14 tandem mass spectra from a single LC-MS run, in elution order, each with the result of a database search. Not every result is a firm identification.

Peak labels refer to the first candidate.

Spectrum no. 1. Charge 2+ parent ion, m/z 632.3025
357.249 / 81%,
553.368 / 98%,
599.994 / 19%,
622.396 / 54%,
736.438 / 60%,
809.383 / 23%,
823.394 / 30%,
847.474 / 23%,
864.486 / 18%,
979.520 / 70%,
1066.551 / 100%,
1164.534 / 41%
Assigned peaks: y(3) +LPK at 357.249, y(5) +PV at 553.368, y(10) at 1164.534, y(6)-H3PO4 at 622.396, y(7)-H3PO4 at 736.438, y(8)-H3PO4 at 864.486, y(9)-H3PO4 at 979.520, y(10)-H3PO4 at 1066.551, b(8)-H3PO4 at 809.383
Likeliest peptide: VSDQNS[Phospho]PVLPK
P(correct): 99%
Modified residues: phosphorylation on S6
Share of listed intensity explained: 88%
Protein match: Ubiquitin carboxyl-terminal hydrolase 24 (USP24, Q9UPU5)
Organism: Homo sapiens
Order not fixed by the main ion series: S2-S6, P7-V8, L9-K11

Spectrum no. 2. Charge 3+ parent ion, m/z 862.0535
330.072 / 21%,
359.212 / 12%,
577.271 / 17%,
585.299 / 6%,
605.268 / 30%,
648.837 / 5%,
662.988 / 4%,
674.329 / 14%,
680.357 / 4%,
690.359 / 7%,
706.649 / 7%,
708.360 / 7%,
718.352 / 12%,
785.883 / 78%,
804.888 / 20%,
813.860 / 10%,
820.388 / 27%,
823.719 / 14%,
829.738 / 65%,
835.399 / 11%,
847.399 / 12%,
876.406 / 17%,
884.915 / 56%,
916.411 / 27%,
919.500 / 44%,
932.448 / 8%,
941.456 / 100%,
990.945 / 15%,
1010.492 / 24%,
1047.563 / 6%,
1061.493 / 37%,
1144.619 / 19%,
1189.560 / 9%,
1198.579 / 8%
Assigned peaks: y(5) at 585.299, y(7) +YS at 835.399, y(9) +PE at 1061.493, y(10) +Q at 1189.560, y(13)++ +PQR at 785.883, b(5) at 605.268, b(6) +L at 718.352, b(7) +E at 847.399, y(14)-H3PO4++ at 820.388, y(15)-H3PO4++ at 884.915, y(16)-H3PO4++ at 941.456, b(8)-H3PO4 at 916.411, a(5) at 577.271, a(6) at 690.359
Likeliest peptide: [Gln->pyro-Glu]-QQDLHLES[Phospho]PQRQPEYSPESPR
P(correct): 90%
Modified residues: cyclisation to pyroglutamate on the N-terminus and phosphorylation on S8
Share of listed intensity explained: 57%
Protein match: Coiled-coil domain-containing protein 86 (CCDC86, Q9H6F5)
Organism: Homo sapiens
Order not fixed by the main ion series: Q1-H5, P9-R11, P13-E14, Y15-S16, P17-R21

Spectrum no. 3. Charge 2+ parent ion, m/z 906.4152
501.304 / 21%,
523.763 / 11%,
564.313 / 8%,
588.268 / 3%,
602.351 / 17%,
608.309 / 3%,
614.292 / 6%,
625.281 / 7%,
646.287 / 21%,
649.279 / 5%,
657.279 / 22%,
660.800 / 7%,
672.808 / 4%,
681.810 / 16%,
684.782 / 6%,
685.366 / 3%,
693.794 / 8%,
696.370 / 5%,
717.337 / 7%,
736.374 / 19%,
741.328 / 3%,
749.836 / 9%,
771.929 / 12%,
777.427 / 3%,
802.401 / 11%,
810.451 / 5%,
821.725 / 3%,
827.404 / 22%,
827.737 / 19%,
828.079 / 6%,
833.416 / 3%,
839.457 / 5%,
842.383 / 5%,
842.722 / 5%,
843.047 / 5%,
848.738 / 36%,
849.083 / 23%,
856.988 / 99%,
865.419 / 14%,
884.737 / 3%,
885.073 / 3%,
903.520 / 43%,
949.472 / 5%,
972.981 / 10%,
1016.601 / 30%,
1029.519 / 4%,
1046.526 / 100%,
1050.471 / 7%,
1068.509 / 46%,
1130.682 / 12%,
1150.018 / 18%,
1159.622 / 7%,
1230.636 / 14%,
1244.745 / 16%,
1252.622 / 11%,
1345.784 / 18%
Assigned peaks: none
Likeliest peptide: not identified

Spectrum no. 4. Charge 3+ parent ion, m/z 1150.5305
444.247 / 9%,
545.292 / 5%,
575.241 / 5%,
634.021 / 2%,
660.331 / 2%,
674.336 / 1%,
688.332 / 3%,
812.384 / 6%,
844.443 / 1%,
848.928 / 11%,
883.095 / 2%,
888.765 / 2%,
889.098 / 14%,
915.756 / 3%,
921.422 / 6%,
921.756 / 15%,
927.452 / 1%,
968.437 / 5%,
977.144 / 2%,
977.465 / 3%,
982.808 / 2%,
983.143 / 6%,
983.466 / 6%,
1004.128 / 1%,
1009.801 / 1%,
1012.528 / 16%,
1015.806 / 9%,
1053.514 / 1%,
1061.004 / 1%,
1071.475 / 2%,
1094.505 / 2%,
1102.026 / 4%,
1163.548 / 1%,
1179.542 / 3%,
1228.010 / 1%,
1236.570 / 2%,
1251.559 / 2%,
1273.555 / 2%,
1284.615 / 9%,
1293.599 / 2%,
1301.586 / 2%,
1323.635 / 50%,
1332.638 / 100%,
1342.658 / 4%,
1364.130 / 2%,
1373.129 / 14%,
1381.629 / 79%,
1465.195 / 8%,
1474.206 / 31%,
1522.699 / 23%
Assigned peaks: y(4) at 444.247, y(5) +T at 545.292, y(6) +E at 674.336, y(8) +GL at 844.443, y(10) +PA at 1012.528, y(13) +NSE at 1342.658, y(16)++ +PTR at 848.928, y(26)++ at 1381.629, y(29)++ +PGQ at 1522.699, b(6) at 688.332, y(26)-H3PO4++ at 1332.638, y(26)-NH3++ at 1373.129, a(6) at 660.331
Likeliest peptide: EYIPGQPPLSQSSDSS[Phospho]PTRNSEPAGLETPEAK
P(correct): 40%
Also possible: EYIPGQPPLS[Phospho]QSSDSSPTRNSEPAGLETPEAK - 15%; EYIPGQPPLSQSSDS[Phospho]SPTRNSEPAGLETPEAK - 10%; EYIPGQPPLSQSS[Phospho]DSSPTRNSEPAGLETPEAK - 10%

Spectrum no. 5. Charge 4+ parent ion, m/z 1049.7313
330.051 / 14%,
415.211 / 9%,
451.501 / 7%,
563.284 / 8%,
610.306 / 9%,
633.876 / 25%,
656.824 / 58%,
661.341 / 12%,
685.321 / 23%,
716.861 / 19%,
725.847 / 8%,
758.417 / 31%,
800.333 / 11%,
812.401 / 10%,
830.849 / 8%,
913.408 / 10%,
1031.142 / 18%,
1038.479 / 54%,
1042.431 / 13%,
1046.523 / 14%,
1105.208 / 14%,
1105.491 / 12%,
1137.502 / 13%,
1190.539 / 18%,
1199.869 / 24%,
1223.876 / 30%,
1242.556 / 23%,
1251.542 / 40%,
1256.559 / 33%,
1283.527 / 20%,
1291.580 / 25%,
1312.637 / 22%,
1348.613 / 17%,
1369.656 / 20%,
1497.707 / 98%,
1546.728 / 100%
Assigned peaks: none
Likeliest peptide: unassigned

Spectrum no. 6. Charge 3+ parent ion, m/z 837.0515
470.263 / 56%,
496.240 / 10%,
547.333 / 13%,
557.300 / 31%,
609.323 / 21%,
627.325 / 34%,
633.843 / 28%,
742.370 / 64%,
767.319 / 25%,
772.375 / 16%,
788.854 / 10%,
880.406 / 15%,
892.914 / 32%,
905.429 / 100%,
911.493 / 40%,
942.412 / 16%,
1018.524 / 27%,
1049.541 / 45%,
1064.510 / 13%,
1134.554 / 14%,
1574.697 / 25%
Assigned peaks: y(4) at 470.263, y(5) +S at 557.300, y(7) +NA at 742.370, y(8) +Y at 905.429, y(9) +L at 1018.524, b(6) at 627.325, y(14)-H3PO4 at 1574.697, y(16)-H3PO4++ at 892.914, b(5)-H2O at 496.240, b(6)-H2O at 609.323
Likeliest peptide: LSEPSLPIEDS[Phospho]QDLYNASPEPK
P(correct): 70%
Also possible: LSEPS[Phospho]LPIEDSQDLYNASPEPK - 10%; LS[Phospho]EPSLPIEDSQDLYNASPEPK - 5%
Protein match: Claspin (CLSPN, Q9HAW4)
Organism: Homo sapiens

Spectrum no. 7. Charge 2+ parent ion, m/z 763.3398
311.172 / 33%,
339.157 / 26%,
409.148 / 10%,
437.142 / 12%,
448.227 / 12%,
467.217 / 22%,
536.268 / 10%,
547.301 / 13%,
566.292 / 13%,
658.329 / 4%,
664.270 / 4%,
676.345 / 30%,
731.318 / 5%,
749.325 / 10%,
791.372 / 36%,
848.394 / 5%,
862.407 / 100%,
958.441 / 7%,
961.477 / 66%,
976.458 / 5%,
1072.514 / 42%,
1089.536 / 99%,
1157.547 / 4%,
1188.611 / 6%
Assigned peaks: y(6) at 676.345, y(7) +W at 862.407, b(6) at 664.270, y(6)-H2O at 658.329
Likeliest peptide: IC[Carbamidomethyl]MGMAWQSGTQR
P(correct): 45%

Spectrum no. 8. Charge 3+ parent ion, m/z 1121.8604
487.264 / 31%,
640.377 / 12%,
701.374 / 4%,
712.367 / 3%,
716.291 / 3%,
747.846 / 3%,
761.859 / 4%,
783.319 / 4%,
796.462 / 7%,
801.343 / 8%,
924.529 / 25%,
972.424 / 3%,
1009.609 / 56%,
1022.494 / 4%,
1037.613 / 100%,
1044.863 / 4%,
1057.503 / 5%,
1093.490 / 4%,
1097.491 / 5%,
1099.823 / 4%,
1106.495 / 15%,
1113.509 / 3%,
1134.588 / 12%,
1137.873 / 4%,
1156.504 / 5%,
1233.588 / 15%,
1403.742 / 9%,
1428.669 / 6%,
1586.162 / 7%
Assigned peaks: y(5) at 487.264, y(14) at 1428.669, b(6) at 640.377, b(8) +GV at 796.462, b(9) +Q at 924.529, b(10) +L at 1037.613, b(14) at 1403.742
Likeliest peptide: RVVLGDGVQLPPGDYSTT[Phospho]PGGTLFSTT[Phospho]PGGTR
P(correct): 15%
Also possible: RVVLGDGVQLPPGDYSTT[Phospho]PGGTLFS[Phospho]TTPGGTR - 10%; RVVLGDGVQLPPGDYS[Phospho]TTPGGTLFSTT[Phospho]PGGTR - 5%

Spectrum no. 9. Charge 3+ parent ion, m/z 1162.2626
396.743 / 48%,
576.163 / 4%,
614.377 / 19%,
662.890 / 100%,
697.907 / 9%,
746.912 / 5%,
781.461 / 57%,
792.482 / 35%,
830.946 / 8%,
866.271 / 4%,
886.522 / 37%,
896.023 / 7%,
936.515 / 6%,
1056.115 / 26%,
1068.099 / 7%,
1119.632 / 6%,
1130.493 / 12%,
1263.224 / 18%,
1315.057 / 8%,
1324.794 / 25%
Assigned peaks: y(7) at 792.482, y(7)++ at 396.743, y(11)++ at 614.377, y(12) +P at 1324.794, y(12)++ at 662.890, y(15)-H3PO4++ at 781.461, y(17)-H3PO4++ at 886.522
Likeliest peptide: ILEGPQQSLSGS[Phospho]PLQPIPAS[Phospho]PPPQIPPGLRPR
P(correct): 35%
Also possible: ILEGPQQS[Phospho]LSGSPLQPIPAS[Phospho]PPPQIPPGLRPR - 15%; ILEGPQQSLS[Phospho]GSPLQPIPAS[Phospho]PPPQIPPGLRPR - 10%

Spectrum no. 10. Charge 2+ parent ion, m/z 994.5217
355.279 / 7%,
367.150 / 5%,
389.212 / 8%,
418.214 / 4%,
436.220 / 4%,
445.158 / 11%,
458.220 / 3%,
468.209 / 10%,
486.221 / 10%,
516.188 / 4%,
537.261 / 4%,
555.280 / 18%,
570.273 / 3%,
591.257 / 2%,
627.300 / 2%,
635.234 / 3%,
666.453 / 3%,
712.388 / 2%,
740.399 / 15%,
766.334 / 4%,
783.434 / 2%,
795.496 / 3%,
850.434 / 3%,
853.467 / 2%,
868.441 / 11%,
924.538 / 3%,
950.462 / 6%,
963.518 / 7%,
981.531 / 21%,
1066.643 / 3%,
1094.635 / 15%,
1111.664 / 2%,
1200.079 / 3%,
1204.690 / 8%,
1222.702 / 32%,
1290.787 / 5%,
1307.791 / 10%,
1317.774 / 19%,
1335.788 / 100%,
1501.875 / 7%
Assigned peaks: none
Likeliest peptide: unidentified

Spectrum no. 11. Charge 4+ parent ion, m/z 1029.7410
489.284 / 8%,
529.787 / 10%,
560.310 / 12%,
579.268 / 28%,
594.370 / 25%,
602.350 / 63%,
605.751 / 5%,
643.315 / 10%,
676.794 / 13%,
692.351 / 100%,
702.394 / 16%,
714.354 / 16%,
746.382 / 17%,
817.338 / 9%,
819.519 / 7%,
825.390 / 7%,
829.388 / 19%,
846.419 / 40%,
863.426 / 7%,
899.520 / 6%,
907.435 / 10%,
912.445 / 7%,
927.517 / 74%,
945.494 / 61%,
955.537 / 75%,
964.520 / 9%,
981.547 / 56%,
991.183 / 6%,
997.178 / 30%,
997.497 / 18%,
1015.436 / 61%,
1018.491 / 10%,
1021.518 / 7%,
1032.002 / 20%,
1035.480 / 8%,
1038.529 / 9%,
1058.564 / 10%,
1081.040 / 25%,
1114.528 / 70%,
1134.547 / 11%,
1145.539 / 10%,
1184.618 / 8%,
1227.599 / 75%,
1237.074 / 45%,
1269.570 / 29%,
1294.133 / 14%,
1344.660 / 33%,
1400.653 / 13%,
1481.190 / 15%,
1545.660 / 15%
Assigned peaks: y(6) at 602.350, y(9) +PEV at 927.517, y(19)++ at 1081.040, y(20)++ +E at 1145.539, b(5) at 579.268, b(6) +L at 692.351, b(8) +PG at 846.419, b(9) +V at 945.494, b(10) +L at 1058.564, b(10)++ at 529.787, y(10)-NH3 at 1038.529, y(22)-H2O++ at 1237.074, y(23)-NH3++ at 1294.133, y(24)-NH3++ at 1344.660, b(6)-H3PO4 at 594.370, b(8)-NH3 at 829.388, b(12)-H3PO4 at 1184.618
Likeliest peptide: RAS[Phospho]AILPGVLGS[Phospho]ETLSNEVFQESEEEKQPEVPSSLAK
P(correct): 45%
Also possible: RAS[Phospho]AILPGVLGSETLS[Phospho]NEVFQESEEEKQPEVPSSLAK - 25%; RAS[Phospho]AILPGVLGSET[Phospho]LSNEVFQESEEEKQPEVPSSLAK - 15%; RAS[Phospho]AILPGVLGSETLSNEVFQES[Phospho]EEEKQPEVPSSLAK - 5%
Protein match: Protein Niban 1 (NIBAN1, Q9BZQ8)
Organism: Homo sapiens

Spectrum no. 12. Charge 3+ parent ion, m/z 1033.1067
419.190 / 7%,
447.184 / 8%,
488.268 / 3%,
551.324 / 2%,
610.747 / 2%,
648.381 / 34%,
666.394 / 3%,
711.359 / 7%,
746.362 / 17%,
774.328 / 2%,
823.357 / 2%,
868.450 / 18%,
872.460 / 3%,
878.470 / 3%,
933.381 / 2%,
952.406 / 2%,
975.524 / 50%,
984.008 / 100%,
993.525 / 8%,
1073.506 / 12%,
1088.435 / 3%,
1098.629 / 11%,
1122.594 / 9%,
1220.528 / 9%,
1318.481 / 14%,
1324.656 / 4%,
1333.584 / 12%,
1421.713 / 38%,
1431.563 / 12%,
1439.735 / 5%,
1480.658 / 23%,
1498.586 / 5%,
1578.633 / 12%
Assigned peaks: y(6) at 746.362, y(9) +PTE at 1073.506, b(11) at 1318.481, b(12) +I at 1431.563, b(13) +F at 1578.633, y(5)-H3PO4 at 551.324, y(6)-H3PO4 at 648.381, y(8)-H3PO4 at 878.470, y(9)-H3PO4 at 975.524, y(9)-H3PO4++ at 488.268, y(10)-H3PO4 at 1122.594, y(12)-H3PO4 at 1324.656, y(13)-H3PO4 at 1421.713, y(13)-H3PO4++ at 711.359, b(12)-H3PO4 at 1333.584, b(13)-H3PO4 at 1480.658, int FPSD at 447.184
Likeliest peptide: KTS[Phospho]FDQDSDVDIFPSDFPTEPPS[Phospho]LPR
P(correct): 35%
Also possible: KTSFDQDS[Phospho]DVDIFPSDFPTEPPS[Phospho]LPR - 30%; KT[Phospho]SFDQDSDVDIFPSDFPTEPPS[Phospho]LPR - 25%
Protein match: DNA topoisomerase 2-beta (TOP2B, Q02880)
Organism: Homo sapiens

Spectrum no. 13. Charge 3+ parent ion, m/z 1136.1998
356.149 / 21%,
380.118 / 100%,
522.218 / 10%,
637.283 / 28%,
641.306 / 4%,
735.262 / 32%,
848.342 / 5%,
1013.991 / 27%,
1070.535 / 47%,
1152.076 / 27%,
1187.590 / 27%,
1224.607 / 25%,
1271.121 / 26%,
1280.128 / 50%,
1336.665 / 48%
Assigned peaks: y(3) +PS[Phospho]P at 380.118, y(6) +PEE at 735.262, y(7) +L at 848.342, b(18)++ at 1013.991, b(19)++ +L at 1070.535, b(20)++ +Y at 1152.076, b(21)++ +A at 1187.590, b(23)++ +GQ at 1280.128, b(24)++ +L at 1336.665, y(6)-H3PO4 at 637.283, b(7)-H2O at 641.306, b(23)-H2O++ at 1271.121
Likeliest peptide: GGMIQTAEQYQFLHHTLALYAGQLPEEPS[Phospho]P
P(correct): 60%

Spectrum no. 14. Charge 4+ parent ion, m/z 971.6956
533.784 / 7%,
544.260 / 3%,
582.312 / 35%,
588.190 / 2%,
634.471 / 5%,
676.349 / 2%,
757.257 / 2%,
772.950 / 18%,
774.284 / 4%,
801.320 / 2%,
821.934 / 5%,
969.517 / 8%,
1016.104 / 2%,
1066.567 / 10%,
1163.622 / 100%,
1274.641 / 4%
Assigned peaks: y(8) at 969.517, y(9) +P at 1066.567, y(9)++ at 533.784, y(10) +P at 1163.622, y(10)++ at 582.312, b(7) at 774.284, y(11)-NH3 at 1274.641, b(7)-NH3 at 757.257
Likeliest peptide: SVNEDDNPPS[Phospho]PIGGDMMDSLISQLQPPPQQQPFPK
P(correct): 40%
Also possible: SVNEDDNPPSPIGGDMMDSLIS[Phospho]QLQPPPQQQPFPK - 10%; SVNEDDNPPSPIGGDMMDS[Phospho]LISQLQPPPQQQPFPK - 10%

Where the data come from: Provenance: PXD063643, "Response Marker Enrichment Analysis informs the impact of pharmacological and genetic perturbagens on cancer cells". The sample analysed here came from Homo sapiens. Sample details: strain: HL-60; material: acute myeloid leukaemia cell line cells; health: acute myeloid leukaemia; extract: phosphopeptide enrichment (TiO2). Cleavage enzyme: trypsin. For these measurements the instrument was Q Exactive.